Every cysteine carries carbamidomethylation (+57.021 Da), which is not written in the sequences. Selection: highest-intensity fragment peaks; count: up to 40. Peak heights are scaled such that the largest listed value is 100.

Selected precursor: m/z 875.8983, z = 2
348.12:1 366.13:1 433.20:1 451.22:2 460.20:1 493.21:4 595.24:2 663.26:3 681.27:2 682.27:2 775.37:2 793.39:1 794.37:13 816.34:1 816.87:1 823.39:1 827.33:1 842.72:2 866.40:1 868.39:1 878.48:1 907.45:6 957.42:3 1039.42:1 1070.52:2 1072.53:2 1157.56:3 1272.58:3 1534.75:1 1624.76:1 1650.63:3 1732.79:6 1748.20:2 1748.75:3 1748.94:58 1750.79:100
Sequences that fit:
* YDSIDSYLSK(+86.04)CGEK 90%
PTMs: hydroxyisobutyrylation on K10; Formula: C75H115N17O29S; Calculated monoisotopic mass: 1749.7767 Da; Bonds covered: 7 of 13; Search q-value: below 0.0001; Protein match: Glutamate--cysteine ligase catalytic subunit (Gclc, P97494); Residues: 329-342; Protein's organism: Mus musculus; Measured neutral mass: 1749.782 Da
Identified fragments:
348.12 1 b3-18
366.13 1 b3
433.20 1 none
451.22 2 none
460.20 1 none
493.21 4 y4
595.24 2 none
663.26 3 b6-18
681.27 2 b6
682.27 2 none
775.37 2 none
793.39 1 none
794.37 13 y6
816.34 1 none
816.87 1 none
823.39 1 none
827.33 1 none
842.72 2 none
866.40 1 none
868.39 1 none
878.48 1 none
907.45 6 y7
957.42 3 b8
1039.42 1 none
1070.52 2 y8
1072.53 2 none
1157.56 3 y9
1272.58 3 y10
1534.75 1 none
1624.76 1 none
1650.63 3 none
1732.79 6 none
1748.20 2 none
1748.75 3 none
1748.94 58 none
1750.79 100 precursor

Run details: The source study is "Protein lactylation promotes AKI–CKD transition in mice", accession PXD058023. Species: Mus musculus. The sample: material: kidney. The protease used was trypsin. Recorded on timsTOF Pro. The software merged each recognised isotope cluster into one peak at charge 1.